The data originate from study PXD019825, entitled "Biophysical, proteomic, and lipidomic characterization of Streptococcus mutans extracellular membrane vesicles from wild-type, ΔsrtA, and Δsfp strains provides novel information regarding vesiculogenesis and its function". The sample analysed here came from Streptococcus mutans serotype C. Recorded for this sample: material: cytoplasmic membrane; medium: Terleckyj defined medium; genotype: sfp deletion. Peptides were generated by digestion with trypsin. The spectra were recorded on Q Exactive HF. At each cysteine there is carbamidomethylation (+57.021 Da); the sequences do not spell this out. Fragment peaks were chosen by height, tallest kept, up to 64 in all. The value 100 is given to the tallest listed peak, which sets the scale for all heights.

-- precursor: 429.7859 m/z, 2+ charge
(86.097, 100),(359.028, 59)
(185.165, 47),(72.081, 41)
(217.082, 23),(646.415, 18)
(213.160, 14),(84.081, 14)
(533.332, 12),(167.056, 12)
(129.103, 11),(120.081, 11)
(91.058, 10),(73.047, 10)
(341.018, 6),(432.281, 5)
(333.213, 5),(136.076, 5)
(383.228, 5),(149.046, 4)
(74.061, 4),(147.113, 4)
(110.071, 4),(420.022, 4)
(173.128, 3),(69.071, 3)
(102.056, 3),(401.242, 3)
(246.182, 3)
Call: IVLTVSVK - almost certain, 99%
Elemental formula: C40H75N9O11
Explained intensity: 64%
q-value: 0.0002
Organism: Streptococcus mutans
Precursor neutral mass: 857.557 Da
Labelled peaks: 86.097: imm L/I; 185.165: a2; 72.081: imm V; 646.415: y6; 213.160: b2; 84.081: imm K-NH3; 533.332: y5; 129.103: y1-H2O; 432.281: y4; 333.213: y3; 74.061: imm T; 147.113: y1; 401.242: internal-LTVS; 246.182: y2